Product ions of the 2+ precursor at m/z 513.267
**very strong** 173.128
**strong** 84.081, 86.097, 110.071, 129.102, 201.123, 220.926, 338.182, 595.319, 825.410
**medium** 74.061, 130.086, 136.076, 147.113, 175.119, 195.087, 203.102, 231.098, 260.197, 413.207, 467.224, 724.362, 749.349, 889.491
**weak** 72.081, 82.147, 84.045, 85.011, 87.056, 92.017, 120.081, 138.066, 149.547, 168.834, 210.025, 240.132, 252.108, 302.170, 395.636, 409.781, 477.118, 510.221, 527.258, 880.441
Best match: SITEKEYR
Assignment confidence: 0.99
Modified residues: none
Chemical formula: C44H72N12O16
Calculated mass: 1024.5189 Da
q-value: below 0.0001
Precursor neutral mass: 1024.519 Da
Residues the ladder does not order: S1-I2
Peak assignments:
ion	m/z
T immonium	74.06
E-H2O immonium	84.05
K-NH3 immonium	84.08
L/I immonium	86.10
Y immonium	136.08
a2	173.13
y1	175.12
b2	201.12
int TE-CO	203.10
int TE	231.10
b3	302.17
y2	338.18
y6 2+	413.21
y3	467.22
y4	595.32
y5	724.36
y6	825.41

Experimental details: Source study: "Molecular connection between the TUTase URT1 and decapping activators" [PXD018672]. Organism(s): Arabidopsis thaliana. For digestion, trypsin was used.